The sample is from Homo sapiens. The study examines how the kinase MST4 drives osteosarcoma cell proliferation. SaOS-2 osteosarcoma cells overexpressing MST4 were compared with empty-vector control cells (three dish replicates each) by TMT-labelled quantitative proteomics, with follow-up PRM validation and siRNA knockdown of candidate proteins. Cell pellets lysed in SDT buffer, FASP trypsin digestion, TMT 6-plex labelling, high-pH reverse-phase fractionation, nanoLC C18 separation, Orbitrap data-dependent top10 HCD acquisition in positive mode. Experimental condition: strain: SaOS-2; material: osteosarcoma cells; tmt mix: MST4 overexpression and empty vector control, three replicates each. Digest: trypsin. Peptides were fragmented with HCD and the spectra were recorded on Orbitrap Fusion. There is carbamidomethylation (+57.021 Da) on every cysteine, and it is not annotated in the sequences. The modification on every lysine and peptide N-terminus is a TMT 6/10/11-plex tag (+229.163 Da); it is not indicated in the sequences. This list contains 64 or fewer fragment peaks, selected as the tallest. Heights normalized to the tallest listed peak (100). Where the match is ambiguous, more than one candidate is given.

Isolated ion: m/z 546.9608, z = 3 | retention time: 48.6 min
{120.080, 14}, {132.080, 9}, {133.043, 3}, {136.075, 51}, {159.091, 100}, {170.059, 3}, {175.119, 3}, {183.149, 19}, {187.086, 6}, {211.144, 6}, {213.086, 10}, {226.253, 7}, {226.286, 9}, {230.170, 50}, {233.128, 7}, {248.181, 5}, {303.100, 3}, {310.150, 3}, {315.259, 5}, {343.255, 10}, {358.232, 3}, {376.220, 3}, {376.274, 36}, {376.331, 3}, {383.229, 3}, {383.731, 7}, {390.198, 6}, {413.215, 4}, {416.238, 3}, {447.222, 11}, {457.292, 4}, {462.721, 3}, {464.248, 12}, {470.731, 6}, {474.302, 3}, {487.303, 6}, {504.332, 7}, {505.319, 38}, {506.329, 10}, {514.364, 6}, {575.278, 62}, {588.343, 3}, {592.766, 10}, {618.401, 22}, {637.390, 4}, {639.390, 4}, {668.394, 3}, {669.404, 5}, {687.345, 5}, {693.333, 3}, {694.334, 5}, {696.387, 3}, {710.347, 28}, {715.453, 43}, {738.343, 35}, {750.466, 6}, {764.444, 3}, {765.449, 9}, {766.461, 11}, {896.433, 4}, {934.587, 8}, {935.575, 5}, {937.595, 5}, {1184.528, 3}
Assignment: CGQYWPLEK 0.99
Formula: C70[13C]8H117N15[15N]2O19S
Error: -2.2 ppm
Share of listed intensity explained: 66%
Backbone bonds with an ion: 8 of 8
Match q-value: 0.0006
From protein: Tyrosine-protein phosphatase non-receptor type 9 (PTPN9, P43378)
Protein positions: 412-420
Taxon: Homo sapiens
Peak labels: immonium C(cam) 133.04, immonium Y 136.08, immonium W 159.09, PL-CO internal 183.15, PL internal 211.14, intact tag 230.17, y4^2+ 358.23, y1 376.27, b1 390.20, b2 447.22, y2-H2O 487.30, y2 505.32, b3 575.28, y3 618.40, a4 710.35, y4 715.45, b4 738.34